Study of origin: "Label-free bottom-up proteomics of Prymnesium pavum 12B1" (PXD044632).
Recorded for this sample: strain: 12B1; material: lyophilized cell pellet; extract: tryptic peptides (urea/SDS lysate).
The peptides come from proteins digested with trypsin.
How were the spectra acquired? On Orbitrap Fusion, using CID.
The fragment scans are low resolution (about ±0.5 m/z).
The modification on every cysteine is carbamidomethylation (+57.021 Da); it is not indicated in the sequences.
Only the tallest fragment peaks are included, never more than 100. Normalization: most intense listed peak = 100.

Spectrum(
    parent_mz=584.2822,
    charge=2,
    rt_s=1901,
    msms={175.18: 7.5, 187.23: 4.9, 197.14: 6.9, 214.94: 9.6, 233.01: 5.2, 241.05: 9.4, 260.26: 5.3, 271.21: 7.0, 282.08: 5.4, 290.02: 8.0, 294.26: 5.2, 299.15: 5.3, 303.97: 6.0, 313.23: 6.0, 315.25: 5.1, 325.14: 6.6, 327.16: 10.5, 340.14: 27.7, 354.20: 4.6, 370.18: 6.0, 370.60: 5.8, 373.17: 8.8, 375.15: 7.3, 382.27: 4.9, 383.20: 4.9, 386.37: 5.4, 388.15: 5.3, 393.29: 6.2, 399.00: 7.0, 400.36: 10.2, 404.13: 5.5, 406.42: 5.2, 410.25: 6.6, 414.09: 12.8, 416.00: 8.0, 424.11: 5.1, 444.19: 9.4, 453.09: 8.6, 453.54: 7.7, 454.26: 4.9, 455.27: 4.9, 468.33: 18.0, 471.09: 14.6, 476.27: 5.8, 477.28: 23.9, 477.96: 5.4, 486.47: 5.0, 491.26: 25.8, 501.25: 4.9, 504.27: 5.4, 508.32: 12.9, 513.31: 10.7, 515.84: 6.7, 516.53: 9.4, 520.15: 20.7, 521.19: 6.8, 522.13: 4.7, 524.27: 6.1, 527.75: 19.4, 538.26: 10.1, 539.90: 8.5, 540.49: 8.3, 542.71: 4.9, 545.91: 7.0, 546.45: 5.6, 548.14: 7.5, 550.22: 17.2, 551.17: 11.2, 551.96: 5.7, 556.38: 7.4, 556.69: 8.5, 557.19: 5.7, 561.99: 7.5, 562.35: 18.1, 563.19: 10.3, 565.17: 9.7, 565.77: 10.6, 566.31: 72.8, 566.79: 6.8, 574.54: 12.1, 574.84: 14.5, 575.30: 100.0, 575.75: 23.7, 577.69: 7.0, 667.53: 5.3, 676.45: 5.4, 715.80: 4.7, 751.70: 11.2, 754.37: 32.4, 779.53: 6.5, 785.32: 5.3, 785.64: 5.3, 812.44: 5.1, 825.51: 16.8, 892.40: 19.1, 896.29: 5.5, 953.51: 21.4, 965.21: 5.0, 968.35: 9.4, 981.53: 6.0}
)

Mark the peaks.
| m/z | ion |
|---|---|
| 175.18 | y1 |
| 375.15 | y3 |
| 538.26 | y4 |
| 754.37 | y6 |
| 825.51 | y7 |
| 953.51 | y8 |
| 477.28 | y8^2 |
| 527.75 | y9^2 |
| 214.94 | b2 |
| 414.09 | b4 |
| 501.25 | b5 |
| 197.14 | b2-H2O |
| 187.23 | a2 |
| 315.25 | a3 |
| 386.37 | a4 |
| 575.30 | precursor-H2O^2 |

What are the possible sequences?
LTQASEYAER 99%

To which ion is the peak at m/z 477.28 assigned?
The ion observed at m/z 477.28 is y8^2. It represents the last 8 residues (QASEYAER), charge 2+.

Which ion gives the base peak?
What appears at m/z 575.30 is precursor-H2O^2, namely the whole peptide after loss of water.